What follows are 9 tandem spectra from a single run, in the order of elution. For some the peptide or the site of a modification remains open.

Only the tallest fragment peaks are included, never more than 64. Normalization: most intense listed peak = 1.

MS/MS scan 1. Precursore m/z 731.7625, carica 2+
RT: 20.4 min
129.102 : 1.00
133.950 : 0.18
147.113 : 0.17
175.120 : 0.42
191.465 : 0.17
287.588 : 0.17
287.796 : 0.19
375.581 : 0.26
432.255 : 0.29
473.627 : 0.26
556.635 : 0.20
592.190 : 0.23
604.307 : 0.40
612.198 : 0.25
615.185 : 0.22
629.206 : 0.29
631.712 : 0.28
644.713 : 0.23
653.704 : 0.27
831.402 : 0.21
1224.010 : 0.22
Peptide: unidentified

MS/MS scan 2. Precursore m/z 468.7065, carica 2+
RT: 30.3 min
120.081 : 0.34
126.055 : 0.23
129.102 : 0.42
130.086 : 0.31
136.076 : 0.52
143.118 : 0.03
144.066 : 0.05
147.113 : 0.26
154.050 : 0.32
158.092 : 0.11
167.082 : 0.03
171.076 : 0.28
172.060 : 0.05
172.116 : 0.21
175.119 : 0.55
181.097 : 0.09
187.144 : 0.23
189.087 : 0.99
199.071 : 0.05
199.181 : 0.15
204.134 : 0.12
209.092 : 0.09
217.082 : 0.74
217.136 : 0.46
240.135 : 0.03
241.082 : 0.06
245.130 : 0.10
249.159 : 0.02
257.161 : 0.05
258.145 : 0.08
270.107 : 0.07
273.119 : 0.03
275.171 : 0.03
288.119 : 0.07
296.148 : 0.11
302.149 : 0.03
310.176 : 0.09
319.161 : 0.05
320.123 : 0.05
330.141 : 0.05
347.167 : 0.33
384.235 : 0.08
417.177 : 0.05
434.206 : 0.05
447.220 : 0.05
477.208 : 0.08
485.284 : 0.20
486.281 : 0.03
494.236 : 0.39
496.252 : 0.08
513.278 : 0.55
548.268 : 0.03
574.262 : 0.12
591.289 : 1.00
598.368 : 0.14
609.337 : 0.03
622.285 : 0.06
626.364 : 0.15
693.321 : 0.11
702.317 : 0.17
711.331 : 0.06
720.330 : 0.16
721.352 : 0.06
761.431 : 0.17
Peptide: SEEPFGDR
Chance of being right: 95%
Lower-ranked matches: none
Matched intensity: 51%
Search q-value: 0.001
Fragment annotation: 120.08 [imm F], 158.09 [y1-NH3], 175.12 [y1], 189.09 [a2], 199.07 [b2-H2O], 217.08 [b2], 217.14 [internal-PF-CO], 245.13 [internal-PF], 273.12 [y2-NH3], 296.15 [y5^2], 302.15 [internal-PFG], 320.12 [internal-FGD], 330.14 [y3-NH3], 347.17 [y3], 417.18 [internal-PFGD], 477.21 [y4-NH3], 494.24 [y4], 574.26 [y5-NH3], 591.29 [y5], 702.32 [y6-H2O], 720.33 [y6]

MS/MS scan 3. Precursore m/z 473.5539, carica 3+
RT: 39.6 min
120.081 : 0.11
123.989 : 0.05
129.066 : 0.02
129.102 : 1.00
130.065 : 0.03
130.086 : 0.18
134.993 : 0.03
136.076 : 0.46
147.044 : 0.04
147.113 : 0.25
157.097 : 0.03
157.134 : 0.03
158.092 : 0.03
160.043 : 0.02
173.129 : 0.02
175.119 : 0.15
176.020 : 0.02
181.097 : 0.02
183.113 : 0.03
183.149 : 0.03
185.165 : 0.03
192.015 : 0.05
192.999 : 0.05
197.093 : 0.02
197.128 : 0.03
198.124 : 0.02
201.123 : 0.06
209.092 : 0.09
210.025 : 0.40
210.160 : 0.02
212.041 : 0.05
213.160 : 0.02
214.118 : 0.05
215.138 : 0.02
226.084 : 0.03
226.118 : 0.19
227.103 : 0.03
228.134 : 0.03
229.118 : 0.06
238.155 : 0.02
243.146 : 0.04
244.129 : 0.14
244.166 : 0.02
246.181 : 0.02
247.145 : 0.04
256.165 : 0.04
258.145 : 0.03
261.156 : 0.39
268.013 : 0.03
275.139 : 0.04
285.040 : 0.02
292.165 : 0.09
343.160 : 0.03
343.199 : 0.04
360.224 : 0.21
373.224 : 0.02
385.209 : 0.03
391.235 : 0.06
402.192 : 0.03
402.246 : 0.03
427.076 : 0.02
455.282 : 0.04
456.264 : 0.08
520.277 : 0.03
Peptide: no reliable match

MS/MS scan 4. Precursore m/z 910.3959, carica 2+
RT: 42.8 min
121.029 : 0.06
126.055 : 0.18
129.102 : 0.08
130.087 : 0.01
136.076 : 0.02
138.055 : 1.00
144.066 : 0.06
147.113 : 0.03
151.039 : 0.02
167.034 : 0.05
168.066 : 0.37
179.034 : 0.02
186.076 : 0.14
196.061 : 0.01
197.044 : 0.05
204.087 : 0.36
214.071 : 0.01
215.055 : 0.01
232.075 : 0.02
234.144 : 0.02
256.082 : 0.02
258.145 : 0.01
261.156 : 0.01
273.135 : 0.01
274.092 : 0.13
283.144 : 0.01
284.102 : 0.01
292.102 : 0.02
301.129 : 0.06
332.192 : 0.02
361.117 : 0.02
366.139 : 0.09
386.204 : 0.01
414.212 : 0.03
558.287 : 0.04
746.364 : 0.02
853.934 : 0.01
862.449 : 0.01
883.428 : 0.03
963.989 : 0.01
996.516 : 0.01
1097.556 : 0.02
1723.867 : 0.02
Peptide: unknown

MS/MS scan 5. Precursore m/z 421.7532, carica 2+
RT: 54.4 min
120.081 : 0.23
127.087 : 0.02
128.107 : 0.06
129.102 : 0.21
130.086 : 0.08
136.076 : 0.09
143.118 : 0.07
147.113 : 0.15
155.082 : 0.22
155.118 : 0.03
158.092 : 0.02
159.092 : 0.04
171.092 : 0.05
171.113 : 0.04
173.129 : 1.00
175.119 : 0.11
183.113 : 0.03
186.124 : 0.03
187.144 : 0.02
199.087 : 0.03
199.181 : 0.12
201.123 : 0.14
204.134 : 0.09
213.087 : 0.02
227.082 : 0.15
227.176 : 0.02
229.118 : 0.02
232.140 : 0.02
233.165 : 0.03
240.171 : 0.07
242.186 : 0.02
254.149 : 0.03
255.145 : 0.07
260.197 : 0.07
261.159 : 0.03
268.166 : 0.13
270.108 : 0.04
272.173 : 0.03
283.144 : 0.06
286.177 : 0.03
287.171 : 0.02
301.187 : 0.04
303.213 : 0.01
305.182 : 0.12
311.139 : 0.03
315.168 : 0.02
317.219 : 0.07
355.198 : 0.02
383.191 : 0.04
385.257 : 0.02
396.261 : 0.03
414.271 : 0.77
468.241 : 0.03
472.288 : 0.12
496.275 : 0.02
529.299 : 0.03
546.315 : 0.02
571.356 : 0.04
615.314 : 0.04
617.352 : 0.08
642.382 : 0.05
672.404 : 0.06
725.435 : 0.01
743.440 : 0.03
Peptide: SLLDPGIK
Chance of being right: 98%
Lower-ranked matches: none
Matched intensity: 63%
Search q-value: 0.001
Fragment annotation: 127.09 [internal-PG-CO], 129.10 [y1-H2O], 130.09 [y1-NH3], 143.12 [internal-GI-CO], 147.11 [y1], 155.08 [internal-PG], 171.11 [internal-GI], 173.13 [a2], 183.11 [b2-H2O], 199.18 [internal-LL-CO], 201.12 [b2], 213.09 [internal-DP], 227.18 [internal-LL], 229.12 [internal-LD], 242.19 [y2-H2O], 260.20 [y2], 268.17 [internal-PGI], 270.11 [internal-DPG], 317.22 [y3], 383.19 [internal-LDPG], 396.26 [y4-H2O], 414.27 [y4], 529.30 [y5], 642.38 [y6]

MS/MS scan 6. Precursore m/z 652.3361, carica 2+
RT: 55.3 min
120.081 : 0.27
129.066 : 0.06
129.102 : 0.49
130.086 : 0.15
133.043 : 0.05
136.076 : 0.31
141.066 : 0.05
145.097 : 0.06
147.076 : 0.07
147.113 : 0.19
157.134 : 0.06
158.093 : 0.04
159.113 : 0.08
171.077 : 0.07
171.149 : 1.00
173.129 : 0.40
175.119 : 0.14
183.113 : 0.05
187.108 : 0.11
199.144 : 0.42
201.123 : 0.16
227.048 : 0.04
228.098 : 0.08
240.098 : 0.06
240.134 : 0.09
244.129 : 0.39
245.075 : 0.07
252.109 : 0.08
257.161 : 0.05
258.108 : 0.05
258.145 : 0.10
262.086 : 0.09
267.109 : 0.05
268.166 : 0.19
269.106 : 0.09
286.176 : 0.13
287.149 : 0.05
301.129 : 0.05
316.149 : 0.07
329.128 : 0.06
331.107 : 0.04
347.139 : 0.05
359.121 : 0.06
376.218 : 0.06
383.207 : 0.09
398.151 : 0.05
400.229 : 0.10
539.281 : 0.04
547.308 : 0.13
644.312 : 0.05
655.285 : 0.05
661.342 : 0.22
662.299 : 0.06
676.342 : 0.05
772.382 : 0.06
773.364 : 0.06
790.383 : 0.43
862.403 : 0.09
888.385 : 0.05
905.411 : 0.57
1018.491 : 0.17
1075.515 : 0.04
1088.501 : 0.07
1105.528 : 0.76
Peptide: no confident match

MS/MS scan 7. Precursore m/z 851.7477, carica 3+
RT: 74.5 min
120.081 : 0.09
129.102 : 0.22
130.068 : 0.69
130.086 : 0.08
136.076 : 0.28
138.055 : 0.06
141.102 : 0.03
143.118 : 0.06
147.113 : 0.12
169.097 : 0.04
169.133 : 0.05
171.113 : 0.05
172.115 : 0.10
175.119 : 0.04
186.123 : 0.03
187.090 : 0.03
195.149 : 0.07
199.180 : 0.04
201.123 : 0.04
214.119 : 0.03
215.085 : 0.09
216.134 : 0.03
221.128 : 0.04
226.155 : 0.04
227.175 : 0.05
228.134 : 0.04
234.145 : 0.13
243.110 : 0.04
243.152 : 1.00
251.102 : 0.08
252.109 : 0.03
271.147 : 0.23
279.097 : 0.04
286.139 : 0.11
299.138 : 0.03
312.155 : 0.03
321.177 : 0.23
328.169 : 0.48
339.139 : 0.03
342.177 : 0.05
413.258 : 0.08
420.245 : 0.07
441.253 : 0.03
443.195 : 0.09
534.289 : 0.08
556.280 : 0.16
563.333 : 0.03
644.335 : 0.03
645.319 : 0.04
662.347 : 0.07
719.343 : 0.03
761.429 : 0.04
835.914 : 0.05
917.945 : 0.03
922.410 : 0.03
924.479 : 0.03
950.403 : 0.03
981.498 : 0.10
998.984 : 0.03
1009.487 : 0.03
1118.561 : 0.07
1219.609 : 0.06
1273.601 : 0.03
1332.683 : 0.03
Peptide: no reliable match

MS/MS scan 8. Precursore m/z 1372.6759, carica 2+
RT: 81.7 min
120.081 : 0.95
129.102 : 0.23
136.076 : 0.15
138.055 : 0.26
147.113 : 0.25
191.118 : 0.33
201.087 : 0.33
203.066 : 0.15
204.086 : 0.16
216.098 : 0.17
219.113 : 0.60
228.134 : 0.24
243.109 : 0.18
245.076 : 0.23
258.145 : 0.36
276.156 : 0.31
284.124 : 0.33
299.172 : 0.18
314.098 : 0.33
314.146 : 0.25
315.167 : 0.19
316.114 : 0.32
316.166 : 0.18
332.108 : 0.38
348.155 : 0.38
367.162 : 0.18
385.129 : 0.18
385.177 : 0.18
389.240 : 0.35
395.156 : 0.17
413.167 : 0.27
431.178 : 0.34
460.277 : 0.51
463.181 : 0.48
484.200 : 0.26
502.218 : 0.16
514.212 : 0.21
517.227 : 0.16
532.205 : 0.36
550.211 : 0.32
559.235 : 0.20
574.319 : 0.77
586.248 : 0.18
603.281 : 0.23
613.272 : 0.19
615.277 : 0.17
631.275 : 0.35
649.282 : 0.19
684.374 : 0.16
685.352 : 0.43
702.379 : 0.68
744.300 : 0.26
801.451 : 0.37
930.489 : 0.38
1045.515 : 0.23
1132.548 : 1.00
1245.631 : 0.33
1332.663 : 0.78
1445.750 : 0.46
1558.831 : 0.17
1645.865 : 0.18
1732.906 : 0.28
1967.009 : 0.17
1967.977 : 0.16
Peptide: no peptide assigned

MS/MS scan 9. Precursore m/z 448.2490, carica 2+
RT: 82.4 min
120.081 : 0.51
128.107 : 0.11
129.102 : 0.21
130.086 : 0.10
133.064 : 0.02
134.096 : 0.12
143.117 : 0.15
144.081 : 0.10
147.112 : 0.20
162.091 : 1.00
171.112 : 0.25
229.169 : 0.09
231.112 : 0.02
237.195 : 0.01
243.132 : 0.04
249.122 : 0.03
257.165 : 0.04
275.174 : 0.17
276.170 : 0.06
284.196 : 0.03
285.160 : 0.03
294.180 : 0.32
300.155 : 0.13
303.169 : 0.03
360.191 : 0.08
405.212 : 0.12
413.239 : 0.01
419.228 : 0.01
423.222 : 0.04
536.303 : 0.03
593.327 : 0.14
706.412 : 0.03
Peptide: no confident match

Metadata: Derived from Treponema denticola ATCC 35405. Conditions of this sample: strain: ATCC 35405. The digest was prepared with trypsin. These spectra were measured on Q Exactive.